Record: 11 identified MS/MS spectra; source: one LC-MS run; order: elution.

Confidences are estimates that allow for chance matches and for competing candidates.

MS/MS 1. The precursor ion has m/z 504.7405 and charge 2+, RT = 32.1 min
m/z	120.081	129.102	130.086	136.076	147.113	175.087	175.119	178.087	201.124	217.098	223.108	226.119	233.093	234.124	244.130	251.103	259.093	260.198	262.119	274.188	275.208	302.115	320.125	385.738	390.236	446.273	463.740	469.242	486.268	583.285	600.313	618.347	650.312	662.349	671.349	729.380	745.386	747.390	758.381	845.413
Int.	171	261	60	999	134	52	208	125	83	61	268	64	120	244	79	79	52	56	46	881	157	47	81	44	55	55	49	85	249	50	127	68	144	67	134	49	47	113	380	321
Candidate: YSSANPDVR 99%
Modified residues: none; Formula: C42H65N13O16; Mass error: -0.8 ppm; Taxon: Fusobacterium nucleatum; Stretches of unproven order: P6-D7
Ions assigned:
- imm(Y), 136.076
- y1, 175.119
- a2, 223.108
- b2-H2O, 233.093
- b2, 251.103
- y2, 274.188
- b3-H2O, 320.125
- y4-NH3, 469.242
- y4, 486.268
- y5-NH3, 583.285
- y5, 600.313
- y6, 671.349
- y7, 758.381
- y8, 845.413

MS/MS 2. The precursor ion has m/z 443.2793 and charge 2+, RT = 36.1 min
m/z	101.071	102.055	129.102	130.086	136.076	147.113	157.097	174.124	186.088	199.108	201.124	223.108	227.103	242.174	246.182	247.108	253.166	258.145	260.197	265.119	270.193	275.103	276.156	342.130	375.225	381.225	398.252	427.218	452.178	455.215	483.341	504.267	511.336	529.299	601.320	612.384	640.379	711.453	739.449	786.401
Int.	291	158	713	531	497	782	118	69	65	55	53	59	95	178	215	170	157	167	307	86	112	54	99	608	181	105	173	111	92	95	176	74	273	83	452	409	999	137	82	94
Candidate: IRQIEVK 99%
Modified residues: none; Formula: C39H72N12O11; Mass error: -0.3 ppm; Taxon: Fusobacterium nucleatum; Stretches of unproven order: I1-R2
Ions assigned:
- imm(Q), 101.071
- imm(E), 102.055
- y1-H2O, 129.102
- y1-NH3, 130.086
- y1, 147.113
- y2, 246.182
- b2-NH3, 253.166
- b2, 270.193
- y3, 375.225
- b3-NH3, 381.225
- b3, 398.252
- a4, 483.341
- b4, 511.336
- a5, 612.384
- b5, 640.379
- a6, 711.453
- b6, 739.449

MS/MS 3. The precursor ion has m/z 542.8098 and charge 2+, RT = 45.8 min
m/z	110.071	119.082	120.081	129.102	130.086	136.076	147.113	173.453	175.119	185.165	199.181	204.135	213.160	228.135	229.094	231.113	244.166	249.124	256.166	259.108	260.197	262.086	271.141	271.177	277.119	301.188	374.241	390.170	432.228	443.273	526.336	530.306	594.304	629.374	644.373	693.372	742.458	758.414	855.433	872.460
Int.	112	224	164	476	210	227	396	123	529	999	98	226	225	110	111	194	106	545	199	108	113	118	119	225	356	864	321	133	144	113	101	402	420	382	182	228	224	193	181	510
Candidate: VLNNNGVNIK 99%
Modified residues: none; Formula: C46H81N15O15; Mass error: +1.3 ppm; Taxon: Fusobacterium nucleatum; Stretches of unproven order: V1-L2, N5-V7
Ions assigned:
- y1-H2O, 129.102
- y1-NH3, 130.086
- y1, 147.113
- a2, 185.165
- b2, 213.160
- y2, 260.197
- NGV internal, 271.141
- y3, 374.241
- b6-H2O, 594.304
- y6, 644.373
- b7-H2O, 693.372
- y7, 758.414
- y8-NH3, 855.433
- y8, 872.460

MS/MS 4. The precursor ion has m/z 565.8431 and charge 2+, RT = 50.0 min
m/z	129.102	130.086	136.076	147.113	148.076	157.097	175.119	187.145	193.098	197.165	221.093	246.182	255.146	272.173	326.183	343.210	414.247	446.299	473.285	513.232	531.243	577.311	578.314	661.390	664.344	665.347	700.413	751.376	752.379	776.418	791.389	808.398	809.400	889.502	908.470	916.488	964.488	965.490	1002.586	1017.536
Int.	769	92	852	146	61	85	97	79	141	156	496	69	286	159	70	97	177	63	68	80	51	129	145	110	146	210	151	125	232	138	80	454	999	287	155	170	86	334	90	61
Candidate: KIIDSQSLVK 90%
Modified residues: none; Formula: C50H91N13O16; Mass error: +0.9 ppm; Taxon: Fusobacterium nucleatum; Stretches of unproven order: S5-Q6, S7-L8
Ions assigned:
- y1-H2O, 129.102
- y1-NH3, 130.086
- y1, 147.113
- y2, 246.182
- y4, 446.299
- y6, 661.390
- y7, 776.418
- y8, 889.502
- y9, 1002.586
Looks chimeric with: YGVGSSYAAPR, 2+, precursor 564.28. Ions: y1 175.119, b2 221.093, y2 272.173, y3 343.210, y4 414.247, y5 577.311, y6 664.344, y7 751.376, y8 808.398, y10 964.488

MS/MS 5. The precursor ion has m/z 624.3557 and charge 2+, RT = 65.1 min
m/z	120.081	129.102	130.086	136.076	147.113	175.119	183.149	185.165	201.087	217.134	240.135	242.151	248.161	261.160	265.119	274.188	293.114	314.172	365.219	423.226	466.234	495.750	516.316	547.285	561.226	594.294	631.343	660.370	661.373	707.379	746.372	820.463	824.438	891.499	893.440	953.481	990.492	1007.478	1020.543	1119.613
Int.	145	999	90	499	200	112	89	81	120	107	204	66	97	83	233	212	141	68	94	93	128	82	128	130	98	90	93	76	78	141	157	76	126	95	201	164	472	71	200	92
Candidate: KVEAIIQSMTK 99%
Modified residues: none; Formula: C54H98N14O17S; Mass error: +1.1 ppm; Taxon: Fusobacterium nucleatum; Stretches of unproven order: S8-M9
Ions assigned:
- y1-H2O, 129.102
- y1-NH3, 130.086
- y1, 147.113
- y2, 248.161
- y4, 466.234
- y5, 594.294
- y6, 707.379
- y7, 820.463
- y8, 891.499
- y9, 1020.543
- y10, 1119.613

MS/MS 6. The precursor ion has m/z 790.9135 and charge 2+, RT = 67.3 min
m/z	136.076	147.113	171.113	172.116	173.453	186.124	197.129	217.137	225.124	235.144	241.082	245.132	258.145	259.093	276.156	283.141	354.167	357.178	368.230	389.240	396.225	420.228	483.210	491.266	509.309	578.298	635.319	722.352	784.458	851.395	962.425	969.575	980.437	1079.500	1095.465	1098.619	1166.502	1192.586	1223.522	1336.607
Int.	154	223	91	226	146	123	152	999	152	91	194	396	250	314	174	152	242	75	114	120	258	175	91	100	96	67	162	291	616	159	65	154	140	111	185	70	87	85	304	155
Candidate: (-17.03)-QLEEEGKPANIIEK 99%
Modified residues: cyclisation to pyroglutamate on the N-terminus; Formula: C69H113N17O25; Mass error: +2.0 ppm; Taxon: Fusobacterium nucleatum; Stretches of unproven order: Q1-L2, G6-K7, P8-N10
Ions assigned:
- y1, 147.113
- a2, 197.129
- b2, 225.124
- y2-H2O, 258.145
- y2, 276.156
- PAN internal, 283.141
- b3, 354.167
- y3, 389.240
- PANI internal, 396.225
- b4, 483.210
- PANII internal, 509.309
- y7, 784.458
- y9, 969.575
- b10, 1079.500
- y10, 1098.619
- b11, 1192.586
Looks chimeric with: MILGADEESGSAC(+57.02)LK, 2+, precursor 790.87. Ions: b2 245.132, y3 420.228, y4 491.266, y5 578.298, y6 635.319, y7 722.352, y8 851.395, y9 980.437, y10 1095.465, y11 1166.502, y12 1223.522, y13 1336.607

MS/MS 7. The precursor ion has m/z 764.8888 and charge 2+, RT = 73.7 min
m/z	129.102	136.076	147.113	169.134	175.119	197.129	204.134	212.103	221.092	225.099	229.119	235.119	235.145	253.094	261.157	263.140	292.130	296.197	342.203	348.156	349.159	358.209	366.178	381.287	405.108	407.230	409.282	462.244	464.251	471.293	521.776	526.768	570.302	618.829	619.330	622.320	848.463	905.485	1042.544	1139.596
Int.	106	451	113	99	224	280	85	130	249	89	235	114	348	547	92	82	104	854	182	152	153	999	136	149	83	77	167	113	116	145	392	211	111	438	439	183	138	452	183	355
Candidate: YGAPPHGGLAFGIDR picked at isotope +1 90%
Modified residues: none; Formula: C70H102N20O19; Stretches of unproven order: Y1-G2, G8-D14
Ions assigned:
- imm(Y), 136.076
- y1, 175.119
- b2, 221.092
- b3, 292.130
- PHGG internal, 349.159
- PHGGL internal, 462.244
- y10(2+), 521.776
- y11(2+), 570.302
- y12(2+), 618.829
- y12(2+) 13C, 619.330
- y8, 848.463
- y9, 905.485
- y10, 1042.544
- y11, 1139.596

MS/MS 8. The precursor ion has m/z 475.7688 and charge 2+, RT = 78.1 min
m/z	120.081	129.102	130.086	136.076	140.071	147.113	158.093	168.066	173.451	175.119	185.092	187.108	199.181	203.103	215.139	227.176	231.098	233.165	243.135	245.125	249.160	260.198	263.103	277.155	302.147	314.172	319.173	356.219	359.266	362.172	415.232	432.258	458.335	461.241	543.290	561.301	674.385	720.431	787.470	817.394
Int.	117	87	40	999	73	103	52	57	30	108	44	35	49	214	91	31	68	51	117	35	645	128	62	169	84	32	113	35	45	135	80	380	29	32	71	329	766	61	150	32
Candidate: YLLELGSR 99%
Modified residues: none; Formula: C43H71N11O13; Mass error: -0.2 ppm; Taxon: Fusobacterium nucleatum; Stretches of unproven order: G6-S7
Ions assigned:
- imm(Y), 136.076
- y1-NH3, 158.093
- y1, 175.119
- LL-CO internal, 199.181
- LE-CO internal, 215.139
- LL internal, 227.176
- LE internal, 243.135
- y2-NH3, 245.125
- a2, 249.160
- b2, 277.155
- y3-NH3, 302.147
- y3, 319.173
- LLE internal, 356.219
- y4-NH3, 415.232
- y4, 432.258
- y5-H2O, 543.290
- y5, 561.301
- y6, 674.385
- y7, 787.470

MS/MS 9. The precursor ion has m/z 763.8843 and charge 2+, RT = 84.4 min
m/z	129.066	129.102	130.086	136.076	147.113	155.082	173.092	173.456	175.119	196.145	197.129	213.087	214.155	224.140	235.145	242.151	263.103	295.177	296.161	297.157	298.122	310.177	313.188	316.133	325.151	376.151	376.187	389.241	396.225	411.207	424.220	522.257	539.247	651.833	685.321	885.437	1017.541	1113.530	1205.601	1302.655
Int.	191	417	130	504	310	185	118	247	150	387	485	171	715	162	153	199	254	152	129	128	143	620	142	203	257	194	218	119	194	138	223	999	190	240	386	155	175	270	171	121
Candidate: QIATPMSIYPDYK 99%
Modified residues: none; Formula: C70H107N15O21S; Mass error: +3.5 ppm; Taxon: Fusobacterium nucleatum; Stretches of unproven order: Q1-I2, P5-M6, S7-I8, P10-D11
Ions assigned:
- y1-H2O, 129.102
- y1-NH3, 130.086
- imm(Y), 136.076
- y1, 147.113
- AT-H2O internal, 155.082
- AT internal, 173.092
- PD internal, 213.087
- a2, 214.155
- b2-H2O, 224.140
- b2, 242.151
- b3-H2O, 295.177
- b3-NH3, 296.161
- PMS-H2O internal, 298.122
- y2, 310.177
- b3, 313.188
- PMS internal, 316.133
- YPD internal, 376.151
- b4-H2O, 396.225
- y4, 522.257
- y5, 685.321
- y7, 885.437
- y9, 1113.530

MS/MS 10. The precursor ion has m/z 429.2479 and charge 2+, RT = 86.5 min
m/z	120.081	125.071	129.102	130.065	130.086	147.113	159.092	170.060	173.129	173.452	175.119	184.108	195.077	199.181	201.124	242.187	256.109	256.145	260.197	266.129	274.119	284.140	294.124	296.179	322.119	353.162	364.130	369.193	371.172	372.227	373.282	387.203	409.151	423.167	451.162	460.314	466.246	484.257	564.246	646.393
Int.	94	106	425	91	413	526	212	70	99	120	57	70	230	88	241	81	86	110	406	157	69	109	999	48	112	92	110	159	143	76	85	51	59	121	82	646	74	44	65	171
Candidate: NPWSLLK 85%; NPWSILK 15%
The I/L forms fit the peaks equally well.
Modified residues: none; Formula: C41H64N10O10; Mass error: +0.7 ppm; Taxon: Fusobacterium nucleatum; Stretches of unproven order: none
Ions assigned (top candidate):
- y1-H2O, 129.102
- y1-NH3, 130.086
- y1, 147.113
- imm(W), 159.092
- SL-CO internal, 173.129
- a2, 184.108
- b2-NH3, 195.077
- SL internal, 201.124
- y2-H2O, 242.187
- WS-H2O internal, 256.109
- PW-CO internal, 256.145
- y2, 260.197
- WS internal, 274.119
- PW internal, 284.140
- PWS-H2O internal, 353.162
- WSL-H2O internal, 369.193
- PWS internal, 371.172
- y6(2+), 372.227
- y3, 373.282
- WSL internal, 387.203
- y4, 460.314
- PWSL internal, 484.257
- y5, 646.393

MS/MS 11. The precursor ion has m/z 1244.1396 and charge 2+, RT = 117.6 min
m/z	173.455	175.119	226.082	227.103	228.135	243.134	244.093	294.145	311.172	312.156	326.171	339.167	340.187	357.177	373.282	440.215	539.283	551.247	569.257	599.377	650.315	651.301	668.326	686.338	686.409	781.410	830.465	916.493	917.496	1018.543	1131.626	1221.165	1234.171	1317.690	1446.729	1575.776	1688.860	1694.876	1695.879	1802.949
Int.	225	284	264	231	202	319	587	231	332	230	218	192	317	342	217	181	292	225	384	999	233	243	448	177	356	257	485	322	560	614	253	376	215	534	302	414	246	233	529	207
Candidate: ENIETVLLEEGEITSGSSPELLK 98%
Modified residues: none; Formula: C107H179N25O42; Mass error: +0.3 ppm; Taxon: Fusobacterium nucleatum; Stretches of unproven order: E1-N2, E4-V6, G11-E12, G16-S17, P19-E20, L21-K23
Ions assigned:
- b2-H2O, 226.082
- PE internal, 227.103
- NI internal, 228.135
- IE internal, 243.134
- b2, 244.093
- b3-H2O, 339.167
- PEL internal, 340.187
- b3, 357.177
- y3, 373.282
- b5-H2O, 569.257
- y5, 599.377
- b6-H2O, 668.326
- b6, 686.338
- y6, 686.409
- b7-H2O, 781.410
- y8, 830.465
- y9, 917.496
- y10, 1018.543
- y11, 1131.626
- y13, 1317.690
- y14, 1446.729
- y15, 1575.776
- y16, 1688.860

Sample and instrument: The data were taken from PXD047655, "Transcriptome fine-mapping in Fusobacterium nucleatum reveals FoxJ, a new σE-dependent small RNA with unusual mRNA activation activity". The sample derives from Fusobacterium nucleatum subsp. nucleatum ATCC 23726. Sample conditions: strain: ATCC 23726; material: cells; genome: NZ_CP028109.1. Proteins were cut into peptides with trypsin. The fragmentation method was HCD, and the measurements were made on Orbitrap Fusion.